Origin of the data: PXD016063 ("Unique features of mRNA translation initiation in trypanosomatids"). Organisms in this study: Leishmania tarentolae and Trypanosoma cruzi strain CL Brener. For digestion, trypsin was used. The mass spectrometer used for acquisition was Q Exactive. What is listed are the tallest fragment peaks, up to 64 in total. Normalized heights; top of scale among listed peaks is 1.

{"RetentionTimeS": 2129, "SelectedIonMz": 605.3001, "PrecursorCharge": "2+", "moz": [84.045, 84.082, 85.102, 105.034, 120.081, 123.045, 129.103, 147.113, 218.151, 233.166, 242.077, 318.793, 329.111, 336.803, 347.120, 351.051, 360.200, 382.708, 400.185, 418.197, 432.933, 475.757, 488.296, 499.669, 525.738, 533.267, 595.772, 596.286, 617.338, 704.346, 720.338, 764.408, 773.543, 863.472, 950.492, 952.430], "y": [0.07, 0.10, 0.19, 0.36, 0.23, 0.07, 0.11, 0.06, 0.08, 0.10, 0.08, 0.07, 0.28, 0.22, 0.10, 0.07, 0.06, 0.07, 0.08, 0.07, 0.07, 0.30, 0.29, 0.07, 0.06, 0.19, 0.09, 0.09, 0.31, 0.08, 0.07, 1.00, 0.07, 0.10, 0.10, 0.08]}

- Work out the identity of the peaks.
  360.200 -> y3, 488.296 -> y4, 617.338 -> y5, 764.408 -> y6, 382.708 -> y6++, 863.472 -> y7, 475.757 -> y8++, 533.267 -> y9++, 347.120 -> b4, 242.077 -> b3-H2O, 329.111 -> b4-H2O, 596.286 -> parent-H2O++, 84.045 -> Imm-E-H2O, 84.082 -> Imm-K-NH3, 120.081 -> Imm-F

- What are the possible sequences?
  GSDSVFEKNAR - very likely

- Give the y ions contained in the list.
  y3, y4, y5, y6, y7, y8 and y9.

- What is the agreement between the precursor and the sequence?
  Referenced to the computed m/z of 605.2966, the error is +5.9 ppm.